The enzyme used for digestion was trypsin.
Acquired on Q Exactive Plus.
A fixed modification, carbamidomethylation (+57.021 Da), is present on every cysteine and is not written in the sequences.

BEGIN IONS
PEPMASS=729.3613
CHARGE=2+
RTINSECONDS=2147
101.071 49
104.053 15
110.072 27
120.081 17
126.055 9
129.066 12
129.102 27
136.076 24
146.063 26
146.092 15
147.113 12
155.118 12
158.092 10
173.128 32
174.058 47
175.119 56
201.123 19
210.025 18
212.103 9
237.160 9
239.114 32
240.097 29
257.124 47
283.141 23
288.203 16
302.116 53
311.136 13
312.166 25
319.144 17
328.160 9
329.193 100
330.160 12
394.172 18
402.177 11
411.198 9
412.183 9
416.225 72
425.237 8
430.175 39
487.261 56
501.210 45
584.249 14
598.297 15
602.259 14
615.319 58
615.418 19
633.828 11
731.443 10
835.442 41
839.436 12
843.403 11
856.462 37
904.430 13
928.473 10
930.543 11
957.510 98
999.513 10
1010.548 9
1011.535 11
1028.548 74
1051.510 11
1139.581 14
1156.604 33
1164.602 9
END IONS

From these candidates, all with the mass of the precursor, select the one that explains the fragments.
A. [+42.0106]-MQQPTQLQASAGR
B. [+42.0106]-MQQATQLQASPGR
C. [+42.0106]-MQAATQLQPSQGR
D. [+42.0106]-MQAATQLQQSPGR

B
Ion types: b and y; matched: 6 for A, 15 for B, 4 for C and 6 for D.

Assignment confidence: almost certain
Peak assignments: 101.071 is Q immonium, 104.053 is M immonium, 146.063 is a1, 158.092 is y1-17, 174.058 is b1, 175.119 is y1, 257.124 is internal QQ, 302.116 is b2, 312.166 is y3-17, 328.160 is internal QQA, 329.193 is y3, 402.177 is a3, 416.225 is y4, 430.175 is b3, 487.261 is y5, 501.210 is b4, 584.249 is b5-18, 598.297 is y6-17, 602.259 is b5, 615.319 is y6, 633.828 is y12-18^2+, 839.436 is y8-17, 843.403 is b7, 856.462 is y8, 957.510 is y9, 1028.548 is y10, 1139.581 is y11-17, 1156.604 is y11